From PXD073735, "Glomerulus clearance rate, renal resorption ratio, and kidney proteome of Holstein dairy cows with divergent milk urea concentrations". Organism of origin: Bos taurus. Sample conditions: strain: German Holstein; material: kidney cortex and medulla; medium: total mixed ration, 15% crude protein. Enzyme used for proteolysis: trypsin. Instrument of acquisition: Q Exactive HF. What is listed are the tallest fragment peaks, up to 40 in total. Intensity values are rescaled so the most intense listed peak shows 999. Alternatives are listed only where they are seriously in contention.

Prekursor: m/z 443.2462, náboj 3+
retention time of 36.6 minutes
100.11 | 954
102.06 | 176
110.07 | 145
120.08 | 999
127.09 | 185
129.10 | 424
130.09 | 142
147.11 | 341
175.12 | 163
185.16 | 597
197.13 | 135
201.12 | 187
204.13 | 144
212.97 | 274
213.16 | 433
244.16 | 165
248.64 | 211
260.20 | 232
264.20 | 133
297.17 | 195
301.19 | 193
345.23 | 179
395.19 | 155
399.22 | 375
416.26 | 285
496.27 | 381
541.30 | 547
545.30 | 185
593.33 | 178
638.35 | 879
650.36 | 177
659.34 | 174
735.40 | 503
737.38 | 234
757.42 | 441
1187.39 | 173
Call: LVEGPPPPPEAPK
Certainty: very high, 99%
Other possibilities: none
Modified residues: none
Elemental formula: C62H98N14O18
Theoretical neutral mass: 1326.7184 Da
Explained intensity: 47%
Backbone bonds with an ion: 8 of 12
From protein: Large ribosomal subunit protein uL22m (MRPL22, Q3SZX5)
Organism: Bos taurus
Residues whose order the peaks leave open: L1-V2, E3-G4, P9-A11
Marked peaks: imm E at 102.06 | y1-18 at 129.10 | y1-17 at 130.09 | y1 at 147.11 | a2 at 185.16 | b2 at 213.16 | y2 at 244.16 | int(PPEA) at 395.19 | b4 at 399.22 | b5 at 496.27 | y5 at 541.30 | b6 at 593.33 | y6 at 638.35 | y7 at 735.40